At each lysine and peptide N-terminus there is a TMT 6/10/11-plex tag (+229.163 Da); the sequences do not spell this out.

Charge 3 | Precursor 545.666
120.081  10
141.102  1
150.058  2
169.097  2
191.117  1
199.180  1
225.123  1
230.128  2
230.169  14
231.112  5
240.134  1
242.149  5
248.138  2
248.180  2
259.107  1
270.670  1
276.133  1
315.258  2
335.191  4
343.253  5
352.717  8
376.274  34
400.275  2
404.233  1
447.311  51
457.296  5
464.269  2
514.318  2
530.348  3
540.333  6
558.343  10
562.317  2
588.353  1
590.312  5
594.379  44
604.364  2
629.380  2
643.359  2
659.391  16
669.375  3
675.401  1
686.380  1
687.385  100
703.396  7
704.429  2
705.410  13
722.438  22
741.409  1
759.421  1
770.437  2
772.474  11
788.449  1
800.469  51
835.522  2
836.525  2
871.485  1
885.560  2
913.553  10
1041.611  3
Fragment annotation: y1 +K (376.274), y2 +A (447.311), y3 +F (594.379), y4 +Q (722.438), y5 +I (835.522), b1 +L (343.253), b2 +G (400.275), b3 +G (457.296), b4 +T (558.343), b5 +E (687.385), b6 +I (800.469), b7 +I (913.553), b8 +Q (1041.611), y4-H2O (704.429), y4-NH3 (705.410), b4-H2O (540.333), b5-H2O (669.375), a1 (315.258), a4 (530.348), a5 (659.391), a6 (772.474), a7 (885.560), internal IQ (242.149), internal QF-CO (248.138), internal QF (276.133), F immonium (120.081), cleaved tag (230.169), y5 iso1 (836.525)
Proposed peptide: LGGTEIIQFAK
Confidence: 99%
Next best: none close
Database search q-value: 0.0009

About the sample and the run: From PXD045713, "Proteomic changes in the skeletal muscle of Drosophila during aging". The material is from Drosophila melanogaster. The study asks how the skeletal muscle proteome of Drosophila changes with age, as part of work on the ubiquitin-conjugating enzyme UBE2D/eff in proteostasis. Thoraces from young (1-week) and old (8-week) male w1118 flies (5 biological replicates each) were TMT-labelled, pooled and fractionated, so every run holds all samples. Experimental condition: run type: fraction series; strain: w1118; material: thorax (skeletal muscle), male; mixed conditions: age 1 week and 8 weeks; fraction: 4. The proteins were cleaved with trypsin. Instrument: Orbitrap Fusion; fragmentation: HCD.